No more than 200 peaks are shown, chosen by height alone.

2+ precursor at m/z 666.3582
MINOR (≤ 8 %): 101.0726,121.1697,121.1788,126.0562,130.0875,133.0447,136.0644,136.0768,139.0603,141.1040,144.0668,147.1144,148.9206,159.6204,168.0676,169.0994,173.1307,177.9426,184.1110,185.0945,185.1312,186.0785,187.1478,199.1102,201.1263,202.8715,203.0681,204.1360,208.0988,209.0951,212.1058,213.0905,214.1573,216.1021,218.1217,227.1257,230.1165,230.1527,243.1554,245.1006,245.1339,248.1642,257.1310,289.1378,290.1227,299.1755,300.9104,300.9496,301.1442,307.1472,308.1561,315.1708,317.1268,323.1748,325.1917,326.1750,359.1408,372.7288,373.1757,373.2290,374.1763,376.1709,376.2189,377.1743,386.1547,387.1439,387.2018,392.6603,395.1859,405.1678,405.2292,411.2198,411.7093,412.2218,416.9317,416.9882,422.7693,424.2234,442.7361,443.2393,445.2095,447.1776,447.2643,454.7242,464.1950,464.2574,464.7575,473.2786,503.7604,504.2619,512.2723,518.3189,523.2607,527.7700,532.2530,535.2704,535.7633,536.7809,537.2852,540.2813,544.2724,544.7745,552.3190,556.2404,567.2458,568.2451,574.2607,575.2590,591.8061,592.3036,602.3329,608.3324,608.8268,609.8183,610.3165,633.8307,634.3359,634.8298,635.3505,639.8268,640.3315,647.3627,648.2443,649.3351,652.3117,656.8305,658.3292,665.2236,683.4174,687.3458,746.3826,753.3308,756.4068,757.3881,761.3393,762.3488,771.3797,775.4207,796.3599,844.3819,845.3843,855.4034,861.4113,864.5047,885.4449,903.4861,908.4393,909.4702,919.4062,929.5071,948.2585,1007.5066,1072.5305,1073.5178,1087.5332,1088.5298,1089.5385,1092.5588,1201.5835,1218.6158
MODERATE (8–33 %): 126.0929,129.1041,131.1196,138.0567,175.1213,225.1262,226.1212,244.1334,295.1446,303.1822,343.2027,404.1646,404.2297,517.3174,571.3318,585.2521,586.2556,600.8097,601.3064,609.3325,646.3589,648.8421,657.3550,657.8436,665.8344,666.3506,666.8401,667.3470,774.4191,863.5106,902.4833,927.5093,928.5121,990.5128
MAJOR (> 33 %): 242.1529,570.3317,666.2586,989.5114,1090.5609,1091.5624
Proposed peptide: IQTSQQEITQR
Match probability: 99%
Close rivals: n/a
Modifications: none; Theoretical neutral mass: 1330.6841 Da; Precursor error: +13.3 ppm; Matched intensity: 41%; Neutral mass: 1330.702 Da; Stretches of unproven order: none
Ions assigned:
- 175.1213: y1
- 303.1822: y2
- 404.2297: y3
- 517.3174: y4
- 646.3589: y5
- 774.4191: y6
- 902.4833: y7
- 989.5114: y8
- 1090.5609: y9
- 1218.6158: y10
- 609.8183: y10++
- 242.1529: b2
- 343.2027: b3
- 387.2018: y3-NH3
- 315.1708: y5-NH3++
- 756.4068: y6-H2O
- 757.3881: y6-NH3
- 885.4449: y7-NH3
- 442.7361: y7-H2O++
- 536.7809: y9-H2O++
- 1201.5835: y10-NH3
- 600.8097: y10-H2O++
- 225.1262: b2-NH3
- 325.1917: b3-H2O
- 326.1750: b3-NH3
- 412.2218: b4-H2O
- 540.2813: b5-H2O
- 214.1573: a2
- 657.3550: p-H2O++
- 657.8436: p-NH3++
- 212.1058: QT-H2O internal
- 216.1021: SQ internal
- 230.1165: QT internal
- 445.2095: QTSQ internal
- 101.0726: immonium Q
- 243.1554: b2 13C
- 405.2292: y3 13C
- 443.2393: y7-H2O++ 13C
- 518.3189: y4 13C
- 537.2852: y9-H2O++ 13C
- 601.3064: y10-H2O++ 13C
- 610.3165: y10++ 13C
- 647.3627: y5 13C
- 775.4207: y6 13C
- 903.4861: y7 13C
- 990.5128: y8 13C
- 1091.5624: y9 13C
- 1092.5588: y9 13C2

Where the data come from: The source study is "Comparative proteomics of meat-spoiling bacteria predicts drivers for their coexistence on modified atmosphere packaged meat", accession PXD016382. The sample: material: bacterial cells; medium: meat simulation medium; time: exponential growth phase. Proteolytic enzyme: trypsin. Acquired on Q Exactive HF-X with HCD.